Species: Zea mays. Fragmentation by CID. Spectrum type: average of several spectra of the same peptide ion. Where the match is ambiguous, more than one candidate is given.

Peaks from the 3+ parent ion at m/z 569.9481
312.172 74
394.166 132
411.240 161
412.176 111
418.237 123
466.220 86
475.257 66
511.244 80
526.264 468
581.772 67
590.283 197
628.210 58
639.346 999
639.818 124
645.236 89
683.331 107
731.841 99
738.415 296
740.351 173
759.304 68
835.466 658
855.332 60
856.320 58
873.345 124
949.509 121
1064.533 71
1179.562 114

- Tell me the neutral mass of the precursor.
  1706.822 Da, which is the difference m/z − 1.00728 multiplied by 3.

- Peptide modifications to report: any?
  Yes, this peptide has deamidation on N6.

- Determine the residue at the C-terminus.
  The residue is arginine (R).

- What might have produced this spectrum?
  EVNSVN[Deamidated]DNPVIDVHR [almost certain, 99%]

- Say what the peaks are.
  312.17 (y(2) +HR), 411.24 (y(3) +V), 526.26 (y(4) +D), 639.35 (y(5) +I), 738.42 (y(6) +V), 835.47 (y(7) +P), 418.24 (y(7)++), 949.51 (y(8) +N), 475.26 (y(8)++), 1064.53 (y(9) +D), 1179.56 (y(10) +N[Deamidated]), 590.28 (y(10)++), 639.82 (y(11)++ +V), 683.33 (y(12)++ +S), 740.35 (y(13)++ +N), 759.30 (b(7)), 873.35 (b(8) +N), 581.77 (y(10)-NH3++), 731.84 (y(13)-NH3++), 412.18 (b(4)-H2O), 511.24 (b(5)-H2O), 855.33 (b(8)-H2O), 856.32 (b(8)-NH3)